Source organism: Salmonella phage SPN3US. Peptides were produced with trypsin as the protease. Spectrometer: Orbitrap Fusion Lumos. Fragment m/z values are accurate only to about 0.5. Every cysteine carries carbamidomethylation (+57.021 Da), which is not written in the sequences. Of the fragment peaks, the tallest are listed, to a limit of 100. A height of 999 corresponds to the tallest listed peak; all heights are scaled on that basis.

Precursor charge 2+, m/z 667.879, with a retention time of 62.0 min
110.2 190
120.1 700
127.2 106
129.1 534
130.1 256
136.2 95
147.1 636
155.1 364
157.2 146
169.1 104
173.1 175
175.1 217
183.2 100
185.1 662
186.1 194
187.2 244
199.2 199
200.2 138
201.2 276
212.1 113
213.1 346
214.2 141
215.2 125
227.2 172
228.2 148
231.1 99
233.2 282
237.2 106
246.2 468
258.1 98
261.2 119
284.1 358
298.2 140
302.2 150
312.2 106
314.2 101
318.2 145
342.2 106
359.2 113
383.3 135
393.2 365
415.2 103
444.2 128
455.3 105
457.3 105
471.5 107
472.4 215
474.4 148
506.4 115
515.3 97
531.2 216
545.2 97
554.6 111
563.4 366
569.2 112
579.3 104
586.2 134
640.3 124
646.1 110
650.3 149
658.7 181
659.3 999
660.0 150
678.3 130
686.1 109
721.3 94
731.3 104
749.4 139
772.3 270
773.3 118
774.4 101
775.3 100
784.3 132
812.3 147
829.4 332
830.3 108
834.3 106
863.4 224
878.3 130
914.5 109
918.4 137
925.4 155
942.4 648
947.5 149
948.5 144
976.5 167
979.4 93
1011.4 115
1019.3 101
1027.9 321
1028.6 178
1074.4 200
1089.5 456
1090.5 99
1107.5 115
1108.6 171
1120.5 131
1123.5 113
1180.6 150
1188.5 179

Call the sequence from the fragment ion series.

Converting the precursor at m/z 667.879 (2+) to neutral mass gives 1333.743 Da.

y ions, from the C-terminus, starting at water plus a proton (19.018):
y1 147.1: +128.1 = K/Q
y2 246.2: +99.1 = V
y3 393.2: +147.0 = F
y4 506.4: +113.2 = L/I
y5 563.4: +57.0 = G
y6 678.3: +114.9 = D
y7 749.4: +71.1 = A
y8 863.4: +114.0 = N
y9 976.5: +113.1 = L/I
y10 1123.5: +147.0 = F
y11 1180.6: +57.1 = G
End of the y ladder to MH+: 154.2 = a gap (could be G + P, in either order)

b series, N-terminal residue first, counted from a proton (1.007):
b ion 155.1: +154.1 = a gap (could be G + P, in either order)
b ion 212.1: +57.0 = G
b ion 359.2: +147.1 = F
b ion 472.4: +113.2 = L/I
b ion 772.3: +299.9 = a gap (could be H + Y, or N + W, in either order)
b ion 829.4: +57.1 = G
b ion 942.4: +113.0 = L/I
b ion 1089.5: +147.1 = F
b ion 1188.5: +99.0 = V
(MH+ - H2O) less the final b ion: 128.2 = K/Q

So far the sequence reads [154.1 Da]GFLNADGLFV(K/Q), with masses in place of the unread parts. L is written for L/I.

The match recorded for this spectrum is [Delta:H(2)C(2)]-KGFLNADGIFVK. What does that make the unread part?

The gap of 154.1 is [Delta:H(2)C(2)]-K, calculated 154.111.
The peptide's calculated mass is 1333.739 Da.

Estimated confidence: 90%
Interpreted peaks:
120.1: imm F
129.1: y1-H2O
147.1: y1
155.1: b1
212.1: b2
246.2: y2
342.2: b3-NH3
359.2: b3
393.2: y3
444.2: a4
455.3: b4-NH3
472.4: b4
506.4: y4
563.4: y5
569.2: b5-NH3
640.3: b6-NH3
678.3: y6
731.3: y7-H2O
749.4: y7
772.3: b7
773.3: b7 M+1
829.4: b8
830.3: b8 M+1
863.4: y8
942.4: b9
976.5: y9
1089.5: b10
1090.5: b10 M+1
1123.5: y10
1180.6: y11
1188.5: b11